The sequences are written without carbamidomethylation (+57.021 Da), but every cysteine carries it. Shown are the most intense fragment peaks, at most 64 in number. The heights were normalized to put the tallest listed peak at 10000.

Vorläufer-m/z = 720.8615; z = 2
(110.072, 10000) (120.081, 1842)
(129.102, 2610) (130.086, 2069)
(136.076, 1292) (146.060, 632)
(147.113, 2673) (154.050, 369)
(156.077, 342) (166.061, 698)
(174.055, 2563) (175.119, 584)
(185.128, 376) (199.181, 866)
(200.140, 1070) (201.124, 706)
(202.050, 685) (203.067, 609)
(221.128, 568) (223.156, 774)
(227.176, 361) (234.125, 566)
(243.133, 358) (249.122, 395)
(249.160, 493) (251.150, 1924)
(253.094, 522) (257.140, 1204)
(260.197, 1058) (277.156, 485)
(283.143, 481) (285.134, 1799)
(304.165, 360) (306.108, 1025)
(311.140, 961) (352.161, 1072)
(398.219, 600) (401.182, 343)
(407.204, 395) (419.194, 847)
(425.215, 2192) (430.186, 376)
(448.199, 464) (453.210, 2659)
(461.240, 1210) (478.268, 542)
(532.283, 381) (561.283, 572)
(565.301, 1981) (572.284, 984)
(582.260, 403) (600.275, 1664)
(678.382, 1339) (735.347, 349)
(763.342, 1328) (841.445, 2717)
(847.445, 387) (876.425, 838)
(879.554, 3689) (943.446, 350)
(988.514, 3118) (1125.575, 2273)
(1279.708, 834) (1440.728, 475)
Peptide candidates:
#1 SDLHFYLSW(diox)LK (90%)
Theoretical neutral mass: 1439.7085 Da
Error: -0.0 ppm
Bonds covered: 9 of 10
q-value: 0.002
Neutral mass: 1439.708 Da
Order not fixed by the main ion series: S1-D2
Peaks accounted for:
(110.072, 10000)(imm(H)) (120.081, 1842)(imm(F))
(129.102, 2610)(y1-H2O) (130.086, 2069)(y1-NH3)
(136.076, 1292)(imm(Y)) (146.060, 632)(?)
(147.113, 2673)(y1) (154.050, 369)(?)
(156.077, 342)(?) (166.061, 698)(?)
(174.055, 2563)(?) (175.119, 584)(?)
(185.128, 376)(?) (199.181, 866)(?)
(200.140, 1070)(?) (201.124, 706)(internal LS)
(202.050, 685)(?) (203.067, 609)(b2)
(221.128, 568)(?) (223.156, 774)(internal LH-CO)
(227.176, 361)(?) (234.125, 566)(?)
(243.133, 358)(?) (249.122, 395)(?)
(249.160, 493)(internal YL-CO) (251.150, 1924)(internal LH)
(253.094, 522)(?) (257.140, 1204)(internal HF-CO)
(260.197, 1058)(y2) (277.156, 485)(internal YL)
(283.143, 481)(internal FY-CO) (285.134, 1799)(internal HF)
(304.165, 360)(?) (306.108, 1025)(internal SW(diox))
(311.140, 961)(internal FY) (352.161, 1072)(?)
(398.219, 600)(internal LHF) (401.182, 343)(internal LSW(diox)-H2O)
(407.204, 395)(?) (419.194, 847)(internal LSW(diox))
(425.215, 2192)(a4) (430.186, 376)(?)
(448.199, 464)(internal HFY) (453.210, 2659)(b4)
(461.240, 1210)(y3-NH3) (478.268, 542)(y3)
(532.283, 381)(?) (561.283, 572)(internal LHFY)
(565.301, 1981)(y4) (572.284, 984)(a5)
(582.260, 403)(internal YLSW(diox)) (600.275, 1664)(b5)
(678.382, 1339)(y5) (735.347, 349)(a6)
(763.342, 1328)(b6) (841.445, 2717)(y6)
(847.445, 387)(?) (876.425, 838)(b7)
(879.554, 3689)(?) (943.446, 350)(?)
(988.514, 3118)(y7) (1125.575, 2273)(y8)
(1279.708, 834)(?) (1440.728, 475)(?)

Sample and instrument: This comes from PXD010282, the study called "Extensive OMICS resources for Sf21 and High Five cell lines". Species in the dataset: Spodoptera frugiperda and Trichoplusia ni. The sample: strain: Sf21; material: cells; extract: tryptic peptides, high pH reversed-phase prefractionated; method: MaxQuant Andromeda peak list, HCD FTMS. The sample was digested using trypsin. Peaks come from MaxQuant's processed lists, in which most multiply charged fragments are given as 1+.